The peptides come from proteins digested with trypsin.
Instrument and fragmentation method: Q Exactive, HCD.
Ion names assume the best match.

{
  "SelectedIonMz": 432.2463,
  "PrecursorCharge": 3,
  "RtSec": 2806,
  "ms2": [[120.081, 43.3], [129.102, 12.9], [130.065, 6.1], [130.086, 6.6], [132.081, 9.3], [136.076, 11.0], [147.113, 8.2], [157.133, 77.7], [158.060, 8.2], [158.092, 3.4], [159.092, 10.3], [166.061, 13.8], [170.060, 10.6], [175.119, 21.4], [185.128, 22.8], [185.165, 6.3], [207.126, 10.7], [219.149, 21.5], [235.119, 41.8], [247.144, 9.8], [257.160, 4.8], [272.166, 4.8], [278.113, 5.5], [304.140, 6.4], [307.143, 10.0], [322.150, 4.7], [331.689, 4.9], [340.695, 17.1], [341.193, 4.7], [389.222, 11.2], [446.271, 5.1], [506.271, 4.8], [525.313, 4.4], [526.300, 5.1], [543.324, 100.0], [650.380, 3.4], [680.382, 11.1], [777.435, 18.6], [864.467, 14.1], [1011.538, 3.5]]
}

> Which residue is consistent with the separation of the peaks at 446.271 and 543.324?
A difference of 97.053 is observed; it matches proline (P), residue mass 97.053.

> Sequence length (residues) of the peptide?
Length: 12 residues.

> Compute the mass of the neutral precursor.
Take the m/z, subtract 1.00728, multiply what remains by 3, and you get 1293.717 Da.

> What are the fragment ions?
175.12: y1 +R | 446.27: y4 +TAV | 543.32: y5 +P | 272.17: y5++ | 680.38: y6 +H | 340.70: y6++ | 777.44: y7 +P | 389.22: y7++ | 864.47: y8 +S | 1011.54: y9 +F | 506.27: y9++ | 185.13: b2 +AI | 158.09: y1-NH3 | 257.16: y2-NH3 | 525.31: y5-H2O | 526.30: y5-NH3 | 331.69: y6-H2O++ | 157.13: a2 | 219.15: internal VF-CO | 235.12: internal PH | 247.14: internal VF | 304.14: internal SPH-H2O | 322.15: internal SPH | 120.08: imm. F

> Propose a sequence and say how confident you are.
AIVFSPHPTAVR 99%

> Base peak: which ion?
The annotation at m/z 543.324 is y5, which stands for the last 5 residues (PTAVR), charge 1+.

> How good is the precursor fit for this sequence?
The calculated m/z comes out at 432.2471, for an error of -1.8 ppm.